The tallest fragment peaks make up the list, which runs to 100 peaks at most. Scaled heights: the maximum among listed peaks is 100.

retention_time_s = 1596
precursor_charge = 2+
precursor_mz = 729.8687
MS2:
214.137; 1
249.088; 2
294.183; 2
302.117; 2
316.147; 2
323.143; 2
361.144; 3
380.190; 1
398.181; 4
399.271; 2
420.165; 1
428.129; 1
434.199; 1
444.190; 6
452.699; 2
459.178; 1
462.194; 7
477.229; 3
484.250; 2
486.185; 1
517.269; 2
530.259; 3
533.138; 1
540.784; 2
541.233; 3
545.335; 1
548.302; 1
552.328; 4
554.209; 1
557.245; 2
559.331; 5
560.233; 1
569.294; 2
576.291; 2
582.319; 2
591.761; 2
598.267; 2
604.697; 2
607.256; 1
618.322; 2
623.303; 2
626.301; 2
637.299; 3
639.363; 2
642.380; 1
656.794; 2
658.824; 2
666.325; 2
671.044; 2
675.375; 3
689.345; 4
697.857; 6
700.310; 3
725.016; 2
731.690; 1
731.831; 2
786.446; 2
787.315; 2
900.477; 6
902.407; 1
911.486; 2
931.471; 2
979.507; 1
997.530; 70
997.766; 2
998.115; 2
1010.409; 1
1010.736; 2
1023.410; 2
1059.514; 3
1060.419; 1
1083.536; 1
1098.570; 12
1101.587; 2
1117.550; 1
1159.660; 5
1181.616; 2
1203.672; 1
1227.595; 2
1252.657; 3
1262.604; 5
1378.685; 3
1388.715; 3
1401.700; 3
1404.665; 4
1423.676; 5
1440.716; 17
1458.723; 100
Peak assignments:
1458.723,precursor
997.530,y8
1098.570,y9
462.194,b5
900.477,y7
697.857,precursor-CH4SO++
444.190,b5-H2O
541.233,b6-H2O
361.144,b4
598.267,internal-PEEEL
1227.595,y10-H2O
658.824,y11++
540.784,y9-H2O++
623.303,y10++
399.271,y3-NH3
545.335,y4
979.507,y8-H2O
Peptide matches: {"AAAM(ox)TPPEEELKR": "99%"}
Calculated monoisotopic mass: 1457.7184 Da; Precursor mass error: +3.0 ppm; Protein match: Rab3 GTPase-activating protein catalytic subunit (RAB3GAP1, Q15042); Location: 904-916; Protein's organism: Homo sapiens; Observed mass: 1457.723 Da

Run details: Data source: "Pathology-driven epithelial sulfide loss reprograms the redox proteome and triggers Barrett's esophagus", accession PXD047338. Organism of origin: Homo sapiens. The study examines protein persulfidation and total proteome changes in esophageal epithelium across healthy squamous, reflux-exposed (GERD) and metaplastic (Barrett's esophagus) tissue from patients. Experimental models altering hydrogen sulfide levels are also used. Experimental condition: material: esophageal biopsy. Digestion enzyme: trypsin. MS/MS acquired on timsTOF Pro 2.